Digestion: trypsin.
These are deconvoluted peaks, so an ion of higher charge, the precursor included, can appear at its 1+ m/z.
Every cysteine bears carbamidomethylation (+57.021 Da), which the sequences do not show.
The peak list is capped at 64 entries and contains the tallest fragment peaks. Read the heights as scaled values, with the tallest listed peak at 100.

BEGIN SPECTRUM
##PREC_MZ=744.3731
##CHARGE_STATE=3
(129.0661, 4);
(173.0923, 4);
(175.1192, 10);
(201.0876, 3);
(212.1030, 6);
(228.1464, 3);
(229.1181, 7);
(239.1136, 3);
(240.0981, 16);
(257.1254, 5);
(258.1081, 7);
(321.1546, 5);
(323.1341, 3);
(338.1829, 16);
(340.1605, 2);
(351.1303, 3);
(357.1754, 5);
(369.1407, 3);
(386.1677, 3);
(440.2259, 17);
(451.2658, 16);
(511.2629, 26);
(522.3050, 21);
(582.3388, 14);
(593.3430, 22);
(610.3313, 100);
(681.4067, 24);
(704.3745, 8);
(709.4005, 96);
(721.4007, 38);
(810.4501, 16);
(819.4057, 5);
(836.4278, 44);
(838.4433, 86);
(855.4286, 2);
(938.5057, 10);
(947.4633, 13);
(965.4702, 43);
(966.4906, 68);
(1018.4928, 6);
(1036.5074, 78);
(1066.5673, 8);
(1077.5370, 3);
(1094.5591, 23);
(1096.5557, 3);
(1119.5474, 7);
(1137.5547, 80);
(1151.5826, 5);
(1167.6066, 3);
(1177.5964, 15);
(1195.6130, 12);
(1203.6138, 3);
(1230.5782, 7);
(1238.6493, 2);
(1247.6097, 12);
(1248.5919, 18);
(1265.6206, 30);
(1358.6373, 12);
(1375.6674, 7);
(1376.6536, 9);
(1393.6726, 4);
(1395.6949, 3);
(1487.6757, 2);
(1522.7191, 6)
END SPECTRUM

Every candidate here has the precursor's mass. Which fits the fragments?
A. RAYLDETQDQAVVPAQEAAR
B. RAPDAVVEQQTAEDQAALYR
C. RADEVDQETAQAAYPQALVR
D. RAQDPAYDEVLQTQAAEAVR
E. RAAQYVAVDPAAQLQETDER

Candidate B, RAPDAVVEQQTAEDQAALYR.

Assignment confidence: 99%
Marked peaks:
610.3313 → b6+
709.4005 → b7+
838.4433 → b8+
1137.5547 → y10+
1036.5074 → y9+
836.4278 → y7+
965.4702 → y8+
721.4007 → y6+
1265.6206 → y11+
511.2629 → b5+
681.4067 → a7+
1094.5591 → b10+
593.3430 → y5+
522.3050 → y4+
1248.5919 → y11-NH3+
440.2259 → b4+
338.1829 → y2+
240.0981 → internal-EQ-H2O
810.4501 → a8+
451.2658 → y3+
1177.5964 → b11-H2O+
582.3388 → a6+
947.4633 → b18++
1247.6097 → y11-H2O+
1195.6130 → b11+
175.1192 → y1+
1376.6536 → y12-NH3+
704.3745 → y6-NH3+
1066.5673 → a10+
1119.5474 → y10-H2O+
1375.6674 → y12-H2O+
229.1181 → internal-VE
258.1081 → internal-EQ
1522.7191 → y13+
212.1030 → b4-NH3++
1018.4928 → y9-H2O+
357.1754 → internal-VEQ
321.1546 → y2-NH3+
257.1254 → internal-QQ
819.4057 → y7-NH3+
1393.6726 → y12+
173.0923 → internal-TA
1167.6066 → a11+
386.1677 → internal-EQQ
1077.5370 → b10-NH3+
1395.6949 → b13+
228.1464 → b2+
201.0876 → internal-AE